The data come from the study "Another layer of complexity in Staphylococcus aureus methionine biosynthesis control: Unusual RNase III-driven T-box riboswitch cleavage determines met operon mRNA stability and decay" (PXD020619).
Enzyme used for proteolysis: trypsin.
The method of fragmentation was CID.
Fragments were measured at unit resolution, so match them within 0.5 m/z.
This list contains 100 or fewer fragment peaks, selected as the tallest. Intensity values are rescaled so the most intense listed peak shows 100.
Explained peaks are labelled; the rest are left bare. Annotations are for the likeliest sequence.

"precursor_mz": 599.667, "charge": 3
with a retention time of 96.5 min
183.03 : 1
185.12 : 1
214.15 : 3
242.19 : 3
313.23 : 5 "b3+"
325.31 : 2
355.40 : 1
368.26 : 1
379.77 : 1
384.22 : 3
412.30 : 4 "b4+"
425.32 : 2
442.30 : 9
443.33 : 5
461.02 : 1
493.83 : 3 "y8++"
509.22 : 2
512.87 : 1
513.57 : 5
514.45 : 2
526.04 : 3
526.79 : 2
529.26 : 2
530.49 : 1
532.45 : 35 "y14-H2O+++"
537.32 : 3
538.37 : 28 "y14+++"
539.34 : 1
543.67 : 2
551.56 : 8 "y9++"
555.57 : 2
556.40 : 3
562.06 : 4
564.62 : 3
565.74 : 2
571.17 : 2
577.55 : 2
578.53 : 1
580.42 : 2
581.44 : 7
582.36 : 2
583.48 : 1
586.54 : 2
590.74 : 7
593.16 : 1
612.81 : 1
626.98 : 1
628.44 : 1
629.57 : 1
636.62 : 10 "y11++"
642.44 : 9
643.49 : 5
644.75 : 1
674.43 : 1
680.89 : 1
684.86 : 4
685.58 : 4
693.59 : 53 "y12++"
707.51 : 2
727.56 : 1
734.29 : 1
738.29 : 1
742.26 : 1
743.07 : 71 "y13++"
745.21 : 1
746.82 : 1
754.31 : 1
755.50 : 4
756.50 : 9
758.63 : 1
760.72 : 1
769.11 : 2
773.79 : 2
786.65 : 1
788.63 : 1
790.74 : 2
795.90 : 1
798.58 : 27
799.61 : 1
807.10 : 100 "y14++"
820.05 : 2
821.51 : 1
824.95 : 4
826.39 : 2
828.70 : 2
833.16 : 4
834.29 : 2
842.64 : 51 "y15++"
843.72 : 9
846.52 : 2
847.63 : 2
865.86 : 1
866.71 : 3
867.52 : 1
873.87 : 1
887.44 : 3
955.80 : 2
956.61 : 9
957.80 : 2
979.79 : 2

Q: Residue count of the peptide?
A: 16 residues in total.

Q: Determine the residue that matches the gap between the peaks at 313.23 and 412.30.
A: The difference is 99.07, which corresponds to valine (V), residue mass 99.07.

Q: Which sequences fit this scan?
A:
1. IAQVNAVDLDEVLNRK (99%)

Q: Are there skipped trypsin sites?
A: Cleavage was missed after R15, for a total of 1.

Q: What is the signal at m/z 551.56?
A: m/z 551.56, ion y9++, the last 9 residues (DLDEVLNRK), charge 2+.

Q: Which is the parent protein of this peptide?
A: Probable manganese-dependent inorganic pyrophosphatase (ppaC, P65752), residues 216 to 231.

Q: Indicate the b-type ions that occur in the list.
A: b3 and b4.